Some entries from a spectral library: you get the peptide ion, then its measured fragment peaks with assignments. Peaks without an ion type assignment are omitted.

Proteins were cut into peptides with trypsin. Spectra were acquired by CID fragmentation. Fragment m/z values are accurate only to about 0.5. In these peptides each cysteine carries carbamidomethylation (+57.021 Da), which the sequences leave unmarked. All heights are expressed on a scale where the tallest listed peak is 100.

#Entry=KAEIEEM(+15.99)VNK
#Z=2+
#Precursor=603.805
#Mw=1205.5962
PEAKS
329.03 / 15.9 b3
442.23 / 25.7 b4
594.71 / 100.0 precursor-H2O 2+
636.03 / 15.7 y5
765.19 / 23.8 y6
878.16 / 16.6 y7
929.17 / 22.2 b8-NH3
1078.19 / 36.6 y9
//
Match probability: 99%

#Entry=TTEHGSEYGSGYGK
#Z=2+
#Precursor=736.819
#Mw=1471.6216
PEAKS
469.17 / 39.6 b4
510.87 / 26.2 y5
568.02 / 21.8 y6
571.24 / 87.6 y11 2+
612.94 / 41.0 b6
635.92 / 83.1 y12 2+
713.98 / 51.6 y7-NH3 or a7
727.75 / 100.0 precursor-H2O 2+
1004.16 / 52.8 y10
//
Match probability: 99%

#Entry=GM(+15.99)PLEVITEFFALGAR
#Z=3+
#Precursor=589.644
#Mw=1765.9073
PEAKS
246.03 / 11.4 y2
303.07 / 65.5 y3
416.11 / 27.0 y4
487.08 / 26.1 y5
506.21 / 20.8 y9 2+
544.05 / 9.0 b5
562.76 / 10.4 y10 2+
567.22 / 23.8 b10 2+
634.14 / 21.1 y6
635.15 / 9.0 y6 M+1
640.79 / 26.0 b11 2+
643.18 / 11.7 b6
676.75 / 36.1 y12 2+ or b12 2+
732.72 / 100.0 b13 2+
756.09 / 16.7 b7
761.26 / 25.8 b14 2+
781.39 / 35.2 y7
782.22 / 51.6 y14 2+
796.80 / 17.4 b15 2+
//
Match probability: 99%